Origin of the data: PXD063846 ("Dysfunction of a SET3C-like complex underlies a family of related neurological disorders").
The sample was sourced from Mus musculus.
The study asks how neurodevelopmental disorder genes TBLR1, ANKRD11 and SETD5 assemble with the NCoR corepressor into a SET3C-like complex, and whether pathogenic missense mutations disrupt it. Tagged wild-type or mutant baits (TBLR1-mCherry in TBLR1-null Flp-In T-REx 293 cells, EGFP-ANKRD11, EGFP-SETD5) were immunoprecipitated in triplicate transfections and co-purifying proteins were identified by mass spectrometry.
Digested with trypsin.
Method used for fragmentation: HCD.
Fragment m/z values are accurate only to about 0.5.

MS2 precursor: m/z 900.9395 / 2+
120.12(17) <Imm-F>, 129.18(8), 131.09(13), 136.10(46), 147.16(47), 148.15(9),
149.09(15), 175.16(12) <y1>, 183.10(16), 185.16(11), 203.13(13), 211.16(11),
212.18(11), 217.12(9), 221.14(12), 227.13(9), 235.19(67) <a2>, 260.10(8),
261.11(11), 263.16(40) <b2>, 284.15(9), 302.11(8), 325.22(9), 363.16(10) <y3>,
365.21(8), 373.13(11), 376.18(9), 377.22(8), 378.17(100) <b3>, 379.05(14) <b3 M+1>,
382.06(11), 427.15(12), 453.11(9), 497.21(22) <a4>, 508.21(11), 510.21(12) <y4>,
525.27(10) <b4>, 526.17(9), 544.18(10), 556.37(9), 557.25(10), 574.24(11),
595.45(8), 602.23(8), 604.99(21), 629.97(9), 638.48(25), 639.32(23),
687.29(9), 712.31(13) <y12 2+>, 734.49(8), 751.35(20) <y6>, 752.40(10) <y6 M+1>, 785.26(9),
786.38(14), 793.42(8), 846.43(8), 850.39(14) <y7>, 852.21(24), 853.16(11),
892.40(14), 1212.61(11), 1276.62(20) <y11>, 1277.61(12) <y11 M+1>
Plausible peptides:
* YVDFPITDVLQM(ox)MGR - about even, 55%
* YVDFPITDVLQMM(ox)GR - about even, 45%
Source protein: Activating signal cointegrator 1 complex subunit 3 (Ascc3, E9PZJ8)
Protein positions: 1676-1690
Species: Mus musculus
Neutral mass: 1799.864 Da